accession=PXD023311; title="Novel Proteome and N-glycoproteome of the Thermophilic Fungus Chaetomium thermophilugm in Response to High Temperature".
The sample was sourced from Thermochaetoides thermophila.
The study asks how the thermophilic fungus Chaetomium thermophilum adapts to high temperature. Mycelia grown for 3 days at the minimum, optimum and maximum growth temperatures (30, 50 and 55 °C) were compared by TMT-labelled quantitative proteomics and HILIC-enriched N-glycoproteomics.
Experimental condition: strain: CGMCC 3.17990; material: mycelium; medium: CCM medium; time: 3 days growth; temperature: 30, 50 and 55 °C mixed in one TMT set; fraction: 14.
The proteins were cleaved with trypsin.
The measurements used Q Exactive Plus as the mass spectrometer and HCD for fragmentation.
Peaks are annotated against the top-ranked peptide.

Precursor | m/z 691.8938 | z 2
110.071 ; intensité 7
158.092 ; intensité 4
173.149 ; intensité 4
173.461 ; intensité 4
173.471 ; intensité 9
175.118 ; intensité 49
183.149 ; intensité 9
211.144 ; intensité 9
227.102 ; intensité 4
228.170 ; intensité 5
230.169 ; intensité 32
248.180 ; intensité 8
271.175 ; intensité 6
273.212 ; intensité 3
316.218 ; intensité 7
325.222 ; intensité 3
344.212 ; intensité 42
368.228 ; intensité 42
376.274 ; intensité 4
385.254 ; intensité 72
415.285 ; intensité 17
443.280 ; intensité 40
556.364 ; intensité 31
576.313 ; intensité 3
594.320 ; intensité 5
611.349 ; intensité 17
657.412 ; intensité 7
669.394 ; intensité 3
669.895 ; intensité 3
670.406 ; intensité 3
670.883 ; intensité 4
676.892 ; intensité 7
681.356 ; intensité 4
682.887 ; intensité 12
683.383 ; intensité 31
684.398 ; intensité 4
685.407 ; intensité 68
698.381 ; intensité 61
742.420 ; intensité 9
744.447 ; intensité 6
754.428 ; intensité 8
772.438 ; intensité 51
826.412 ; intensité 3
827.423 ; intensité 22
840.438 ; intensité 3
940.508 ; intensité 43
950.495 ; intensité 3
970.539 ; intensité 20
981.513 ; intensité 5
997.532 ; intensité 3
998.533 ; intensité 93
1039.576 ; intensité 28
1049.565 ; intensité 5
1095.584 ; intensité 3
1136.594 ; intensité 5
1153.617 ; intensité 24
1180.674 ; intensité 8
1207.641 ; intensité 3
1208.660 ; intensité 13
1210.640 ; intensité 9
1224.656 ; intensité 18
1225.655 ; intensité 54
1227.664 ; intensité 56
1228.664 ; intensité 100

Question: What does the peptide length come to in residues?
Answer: A total of 10 residues.

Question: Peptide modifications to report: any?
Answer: Yes, this peptide carries a TMT 6/10/11-plex tag on the N-terminus.

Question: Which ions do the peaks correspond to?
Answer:
175.118 → y(1) +R
385.254 → y(3) +PL
611.349 → y(5) +PE
698.381 → y(6) +S
827.423 → y(7) +E
940.508 → y(8) +L
1039.576 → y(9) +V
344.212 → b(1) +(tmt)-N
443.280 → b(2) +V
556.364 → b(3) +L
685.407 → b(4) +E
772.438 → b(5) +S
998.533 → b(7) +PE
1095.584 → b(8) +P
1208.660 → b(9) +L
158.092 → y(1)-NH3
271.175 → y(2)-NH3
368.228 → y(3)-NH3
594.320 → y(5)-NH3
681.356 → y(6)-NH3
754.428 → b(5)-H2O
981.513 → b(7)-NH3
316.218 → a(1)
415.285 → a(2)
657.412 → a(4)
744.447 → a(5)
970.539 → a(7)
1180.674 → a(9)
682.887 → prec-H2O^2+
683.383 → prec-NH3^2+
183.149 → int. PL-CO
211.144 → int. PL
227.102 → int. PE
230.169 → whole tag

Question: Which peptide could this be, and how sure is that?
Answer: {"(tmt)-NVLESPEPLR": 0.99}

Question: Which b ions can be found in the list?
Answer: b1, b2, b3, b4, b5, b7, b8 and b9.

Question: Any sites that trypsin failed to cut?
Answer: No, none.

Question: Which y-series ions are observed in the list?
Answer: y1, y3, y5, y6, y7, y8 and y9.